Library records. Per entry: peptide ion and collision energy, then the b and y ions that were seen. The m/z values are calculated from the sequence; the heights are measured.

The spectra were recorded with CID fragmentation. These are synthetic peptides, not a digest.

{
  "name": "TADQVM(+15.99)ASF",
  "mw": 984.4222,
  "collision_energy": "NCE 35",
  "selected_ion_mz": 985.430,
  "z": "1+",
  "mz": [416.178, 471.191, 515.246, 570.259, 662.281, 698.318, 733.319, 813.345, 820.351, 884.382],
  "height": [6, 36, 24, 22, 31, 34, 99, 29, 100, 2],
  "assignment": ["b4+", "y4+", "b5+", "y5+", "b6+", "y6+", "b7+", "y7+", "b8+", "y8+"]
}

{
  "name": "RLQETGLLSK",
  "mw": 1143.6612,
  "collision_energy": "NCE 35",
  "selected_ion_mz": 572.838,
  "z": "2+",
  "mz": [234.145, 270.192, 314.674, 343.185, 347.229, 398.251, 399.727, 438.245, 456.269, 460.313, 494.787, 499.785, 517.334, 527.294, 618.382, 628.341, 685.363, 747.425, 798.447, 875.483, 911.531, 988.567, 998.563],
  "height": [33, 1, 1, 1, 14, 4, 3, 1, 2, 3, 1, 9, 4, 22, 18, 5, 18, 2, 65, 2, 100, 3, 36],
  "assignment": ["y2+", "b2+", "b5++", "b6++", "y3+", "b3+", "b7++", "y8++", "b8++", "y4+", "y9++", "b9++", "y5+", "b4+", "y6+", "b5+", "b6+", "y7+", "b7+", "y8+", "b8+", "y9+", "b9+"]
}

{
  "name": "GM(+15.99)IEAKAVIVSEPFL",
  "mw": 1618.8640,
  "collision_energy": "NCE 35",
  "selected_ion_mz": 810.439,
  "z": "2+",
  "mz": [279.170, 318.148, 359.184, 376.223, 447.191, 465.260, 505.266, 514.794, 518.228, 558.310, 587.348, 592.298, 646.323, 671.358, 691.366, 708.411, 717.360, 744.892, 804.450, 816.428, 903.519, 929.512, 974.556, 1028.581, 1102.651, 1115.613, 1173.688, 1244.656, 1302.730, 1415.814],
  "height": [7, 1, 1, 100, 1, 1, 10, 1, 3, 1, 1, 43, 3, 3, 39, 2, 4, 23, 1, 3, 4, 48, 3, 95, 3, 25, 2, 79, 1, 1],
  "assignment": ["y2+", "b3+", "b7++", "y3+", "b4+", "b9++", "y4+", "b10++", "b5+", "b11++", "y11++", "y5+", "b6+", "b13++", "y6+", "y13++", "b7+", "b14++", "y7+", "b8+", "y8+", "b9+", "y9+", "b10+", "y10+", "b11+", "y11+", "b12+", "y12+", "y13+"]
}

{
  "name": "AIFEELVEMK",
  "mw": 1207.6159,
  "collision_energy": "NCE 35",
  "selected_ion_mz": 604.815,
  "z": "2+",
  "mz": [185.128, 278.153, 310.178, 332.197, 407.196, 439.220, 461.239, 506.264, 512.755, 569.297, 590.282, 619.348, 703.366, 748.391, 802.435, 877.434, 931.477, 1024.502, 1062.518],
  "height": [8, 13, 1, 7, 48, 1, 8, 32, 85, 4, 11, 12, 29, 21, 48, 27, 15, 100, 14],
  "assignment": ["b2+", "y2+", "y5++", "b3+", "y3+", "y7++", "b4+", "y4+", "y8++", "y9++", "b5+", "y5+", "b6+", "y6+", "b7+", "y7+", "b8+", "y8+", "b9+"]
}

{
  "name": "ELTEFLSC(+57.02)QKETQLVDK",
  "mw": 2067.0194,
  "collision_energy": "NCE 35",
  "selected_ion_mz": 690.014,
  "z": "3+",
  "mz": [243.134, 262.140, 344.182, 352.203, 361.208, 473.224, 474.292, 480.772, 602.351, 620.293, 624.816, 668.332, 683.321, 703.398, 724.874, 733.377, 733.845, 798.409, 820.409, 832.441, 854.417, 862.930, 903.951, 913.454, 960.536, 961.464, 969.996, 980.439, 1088.595, 1108.498, 1236.593, 1335.657],
  "height": [4, 5, 1, 2, 3, 6, 7, 2, 34, 7, 35, 100, 15, 12, 88, 6, 6, 93, 6, 15, 10, 36, 11, 65, 5, 9, 4, 3, 1, 1, 1, 1],
  "assignment": ["b2+", "y2+", "b3+", "y6++", "y3+", "b4+", "y4+", "y8++", "y5+", "b5+", "y10++", "y11++", "b11++", "y6+", "y12++", "b6+", "b12++", "y13++", "b7+", "y7+", "b14++", "y14++", "b15++", "y15++", "y8+", "b16++", "y16++", "b8+", "y9+", "b9+", "b10+", "y11+"]
}

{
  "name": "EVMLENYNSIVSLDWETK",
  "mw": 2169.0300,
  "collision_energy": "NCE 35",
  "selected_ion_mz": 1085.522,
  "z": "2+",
  "mz": [360.159, 377.203, 473.243, 563.282, 589.309, 602.285, 646.330, 678.309, 716.328, 791.393, 849.404, 878.425, 879.392, 905.947, 971.467, 977.494, 993.435, 1080.467, 1090.578, 1177.610, 1193.551, 1291.653, 1292.619, 1379.651, 1454.716, 1492.735, 1568.759, 1607.762, 1697.802, 1793.841, 1810.886, 1922.884, 1941.926],
  "height": [4, 3, 3, 14, 1, 6, 1, 42, 4, 14, 4, 100, 46, 8, 20, 61, 12, 1, 1, 27, 13, 30, 47, 4, 17, 9, 31, 5, 9, 4, 3, 2, 2],
  "assignment": ["b3+", "y3+", "b4+", "y4+", "y10++", "b5+", "y11++", "y5+", "b6+", "y6+", "y14++", "y7+", "b7+", "y15++", "y16++", "y8+", "b8+", "b9+", "y9+", "y10+", "b10+", "y11+", "b11+", "b12+", "y12+", "b13+", "y13+", "b14+", "y14+", "b15+", "y15+", "b16+", "y16+"]
}

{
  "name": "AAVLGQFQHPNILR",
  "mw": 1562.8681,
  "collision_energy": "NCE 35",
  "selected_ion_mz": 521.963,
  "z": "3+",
  "mz": [175.119, 201.147, 242.150, 258.169, 288.203, 306.695, 355.234, 375.224, 401.287, 412.255, 439.254, 476.754, 512.788, 515.330, 540.314, 576.817, 582.301, 605.328, 612.383, 661.870, 687.382, 695.385, 711.404, 746.923, 749.442, 815.441, 877.500, 952.500, 1024.569],
  "height": [1, 1, 12, 1, 1, 1, 9, 5, 1, 1, 2, 1, 3, 1, 1, 4, 1, 100, 1, 57, 1, 1, 20, 1, 1, 1, 1, 1, 1],
  "assignment": ["y1+", "y3++", "b3+", "y4++", "y2+", "y5++", "b4+", "y6++", "y3+", "b5+", "y7++", "b9++", "y8++", "y4+", "b6+", "y9++", "b11++", "y10++", "y5+", "y11++", "b7+", "b13++", "y12++", "y13++", "y6+", "b8+", "y7+", "b9+", "y8+"]
}

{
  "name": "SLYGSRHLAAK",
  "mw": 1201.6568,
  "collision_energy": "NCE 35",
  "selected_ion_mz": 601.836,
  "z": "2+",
  "mz": [201.123, 218.150, 270.169, 289.187, 348.219, 364.187, 391.735, 401.204, 402.271, 420.246, 421.208, 457.746, 493.264, 501.778, 508.240, 528.783, 539.330, 558.320, 664.341, 695.431, 782.463, 801.400, 839.485, 914.484, 985.521, 1002.548, 1056.558, 1115.632],
  "height": [10, 12, 2, 12, 1, 2, 1, 7, 10, 6, 4, 15, 100, 67, 2, 65, 8, 10, 9, 4, 4, 17, 18, 20, 33, 18, 35, 1],
  "assignment": ["b2+", "y2+", "y5++", "y3+", "y6++", "b3+", "y7++", "b7++", "y4+", "y8++", "b4+", "b8++", "b9++", "y9++", "b5+", "b10++", "y5+", "y10++", "b6+", "y6+", "y7+", "b7+", "y8+", "b8+", "b9+", "y9+", "b10+", "y10+"]
}

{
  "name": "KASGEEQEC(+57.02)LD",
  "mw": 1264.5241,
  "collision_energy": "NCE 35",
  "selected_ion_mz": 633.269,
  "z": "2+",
  "mz": [200.139, 247.129, 287.171, 344.193, 365.672, 407.159, 430.193, 473.235, 510.209, 536.202, 566.751, 602.278, 664.261, 730.337, 793.303, 859.379, 922.346, 979.367, 1019.410, 1066.399, 1132.494, 1137.436],
  "height": [1, 11, 1, 1, 1, 12, 1, 12, 16, 8, 100, 15, 6, 15, 6, 23, 1, 3, 31, 4, 2, 1],
  "assignment": ["b2+", "y2+", "b3+", "b4+", "b7++", "y3+", "b8++", "b5+", "b9++", "y4+", "b10++", "b6+", "y5+", "b7+", "y6+", "b8+", "y7+", "y8+", "b9+", "y9+", "b10+", "y10+"]
}

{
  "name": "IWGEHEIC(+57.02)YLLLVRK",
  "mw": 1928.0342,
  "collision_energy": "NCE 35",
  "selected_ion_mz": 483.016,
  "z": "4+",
  "mz": [147.113, 152.111, 172.460, 201.645, 210.155, 258.187, 300.171, 302.204, 303.214, 312.150, 314.729, 355.548, 357.192, 371.271, 376.672, 393.242, 402.282, 433.214, 452.803, 486.235, 513.229, 515.366, 524.957, 532.818, 589.360, 594.761, 594.984, 628.450, 651.303, 653.881, 707.845, 722.411, 741.535, 752.336, 764.387, 786.932, 813.921, 815.443, 865.420, 904.598, 1025.451, 1064.629, 1177.713, 1188.514, 1301.598, 1414.682],
  "height": [3, 1, 1, 3, 1, 15, 100, 3, 7, 16, 21, 5, 3, 6, 17, 4, 61, 5, 7, 1, 23, 93, 10, 36, 27, 46, 46, 82, 46, 60, 15, 23, 9, 5, 2, 5, 1, 13, 2, 2, 4, 1, 1, 8, 1, 1],
  "assignment": ["y1+", "y2++", "y4+++", "y3++", "y5+++", "y4++", "b2+", "y7+++", "y2+", "b5++", "y5++", "y8+++", "b3+", "y6++", "b6++", "y9+++", "y3+", "b7++", "y7++", "b4+", "b8++", "y4+", "y12+++", "y8++", "y9++", "b9++", "b14+++", "y5+", "b10++", "y10++", "b11++", "y11++", "y6+", "b6+", "b12++", "y12++", "b13++", "y13++", "b7+", "y7+", "b8+", "y8+", "y9+", "b9+", "b10+", "b11+"]
}

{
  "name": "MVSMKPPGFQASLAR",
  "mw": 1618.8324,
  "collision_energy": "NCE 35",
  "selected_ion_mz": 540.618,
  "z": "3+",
  "mz": [175.119, 180.124, 231.116, 246.156, 259.158, 289.145, 318.148, 323.188, 359.240, 386.198, 396.722, 414.709, 425.233, 446.272, 449.189, 473.759, 517.309, 522.285, 552.272, 577.284, 586.333, 587.791, 631.307, 645.368, 651.853, 674.336, 695.369, 723.368, 744.903, 771.389, 792.436, 828.411, 849.458, 946.510, 975.479, 1043.563, 1103.538, 1171.658, 1174.575],
  "height": [1, 1, 12, 1, 1, 1, 1, 1, 1, 1, 1, 1, 1, 5, 2, 1, 7, 9, 2, 1, 7, 3, 1, 2, 6, 1, 100, 1, 16, 1, 1, 1, 1, 1, 1, 2, 1, 1, 1],
  "assignment": ["y1+", "y3++", "b2+", "y2+", "y5++", "b5++", "b3+", "y6++", "y3+", "b7++", "y7++", "b8++", "y8++", "y4+", "b4+", "y9++", "y5+", "y10++", "b10++", "b5+", "y11++", "b11++", "b12++", "y6+", "y12++", "b6+", "y13++", "b14++", "y14++", "b7+", "y7+", "b8+", "y8+", "y9+", "b9+", "y10+", "b10+", "y11+", "b11+"]
}